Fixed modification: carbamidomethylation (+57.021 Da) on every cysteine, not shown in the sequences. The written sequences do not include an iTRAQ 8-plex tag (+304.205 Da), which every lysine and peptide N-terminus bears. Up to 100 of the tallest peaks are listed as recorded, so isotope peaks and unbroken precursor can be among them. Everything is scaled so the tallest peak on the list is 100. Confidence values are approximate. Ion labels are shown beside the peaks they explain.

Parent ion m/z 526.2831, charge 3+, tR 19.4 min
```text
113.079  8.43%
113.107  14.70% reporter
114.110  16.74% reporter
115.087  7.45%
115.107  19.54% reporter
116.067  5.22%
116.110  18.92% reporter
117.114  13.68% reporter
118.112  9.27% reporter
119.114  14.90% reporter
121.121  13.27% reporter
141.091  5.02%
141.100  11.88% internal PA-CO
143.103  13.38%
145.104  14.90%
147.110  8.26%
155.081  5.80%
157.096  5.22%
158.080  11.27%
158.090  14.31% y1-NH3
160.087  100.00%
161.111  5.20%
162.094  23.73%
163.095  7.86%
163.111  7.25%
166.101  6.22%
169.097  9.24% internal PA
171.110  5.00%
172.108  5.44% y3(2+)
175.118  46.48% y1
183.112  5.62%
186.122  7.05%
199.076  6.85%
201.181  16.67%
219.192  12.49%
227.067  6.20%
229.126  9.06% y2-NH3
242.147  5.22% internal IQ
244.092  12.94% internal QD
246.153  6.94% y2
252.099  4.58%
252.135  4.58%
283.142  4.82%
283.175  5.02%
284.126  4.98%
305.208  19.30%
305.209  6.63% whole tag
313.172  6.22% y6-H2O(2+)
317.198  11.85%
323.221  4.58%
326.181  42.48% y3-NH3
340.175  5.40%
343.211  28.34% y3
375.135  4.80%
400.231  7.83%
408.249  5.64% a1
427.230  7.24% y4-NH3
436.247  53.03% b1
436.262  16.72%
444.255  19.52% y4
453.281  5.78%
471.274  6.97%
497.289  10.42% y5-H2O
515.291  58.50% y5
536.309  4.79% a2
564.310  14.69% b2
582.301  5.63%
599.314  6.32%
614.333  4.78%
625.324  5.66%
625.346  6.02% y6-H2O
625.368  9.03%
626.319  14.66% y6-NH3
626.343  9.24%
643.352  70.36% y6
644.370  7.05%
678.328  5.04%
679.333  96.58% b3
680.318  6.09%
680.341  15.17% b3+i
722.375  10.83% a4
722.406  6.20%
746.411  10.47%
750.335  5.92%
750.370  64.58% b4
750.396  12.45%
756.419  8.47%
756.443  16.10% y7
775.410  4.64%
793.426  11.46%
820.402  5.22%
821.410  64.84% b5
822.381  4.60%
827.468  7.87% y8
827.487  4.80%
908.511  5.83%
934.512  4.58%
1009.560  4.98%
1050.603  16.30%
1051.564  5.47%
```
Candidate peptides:
#1 MQDAAIQATPAR [0.99]
Modifications: only the fixed ones; Theoretical neutral mass: 1575.8346 Da; Precursor mass error: -4.5 ppm; Backbone bonds with an ion: 11 of 11; Precursor neutral mass: 1575.827 Da

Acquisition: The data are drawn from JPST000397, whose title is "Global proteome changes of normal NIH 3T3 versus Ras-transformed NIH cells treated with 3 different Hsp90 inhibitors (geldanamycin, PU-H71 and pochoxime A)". Source organism: Mus musculus. Conditions of this sample: material: cultured fibroblast cells; time: 24 h treatment; medium: DMEM with 10% fetal bovine serum; mixed in run: normal NIH-3T3 and Ras-transformed NIH-3T3 cells treated with vehicle (DMSO), geldanamycin, PU-H71 or pochoxime A. The digestion used trypsin. Acquired on TripleTOF 5600.